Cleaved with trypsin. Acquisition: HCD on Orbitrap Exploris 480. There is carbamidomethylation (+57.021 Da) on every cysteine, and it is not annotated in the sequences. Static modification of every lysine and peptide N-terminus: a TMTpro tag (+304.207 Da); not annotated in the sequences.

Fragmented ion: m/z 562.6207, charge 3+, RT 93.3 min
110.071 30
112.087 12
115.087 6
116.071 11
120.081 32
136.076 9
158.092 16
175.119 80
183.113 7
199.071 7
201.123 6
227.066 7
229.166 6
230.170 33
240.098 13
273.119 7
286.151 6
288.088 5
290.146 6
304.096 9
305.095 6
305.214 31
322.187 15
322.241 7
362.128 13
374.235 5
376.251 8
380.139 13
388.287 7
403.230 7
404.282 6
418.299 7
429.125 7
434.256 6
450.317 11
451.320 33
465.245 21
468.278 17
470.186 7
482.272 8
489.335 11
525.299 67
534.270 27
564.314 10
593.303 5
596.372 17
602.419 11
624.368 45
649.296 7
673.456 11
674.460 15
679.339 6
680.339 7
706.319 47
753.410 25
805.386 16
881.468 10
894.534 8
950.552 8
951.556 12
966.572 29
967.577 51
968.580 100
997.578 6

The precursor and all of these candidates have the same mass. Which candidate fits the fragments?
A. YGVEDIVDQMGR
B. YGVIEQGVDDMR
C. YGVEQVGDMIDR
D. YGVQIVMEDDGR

Pick C, YGVEQVGDMIDR. Matched b and y ions by option: 5 for A, 4 for B, 12 for C and 4 for D.

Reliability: 99%
Annotation: y1 at 175.119, b2 at 525.299, y6 at 706.319, b3 at 624.368, intact tag at 305.214, y4 at 534.270, b4 at 753.410, b1 at 468.278, a3 at 596.372, y7 at 805.386, y1-17 at 158.092, R-17 immonium at 112.087, b5 at 881.468, internal GDM at 304.096, Y immonium at 136.076, y2-17 at 273.119, y5 at 649.296, y3 at 403.230, y2 at 290.146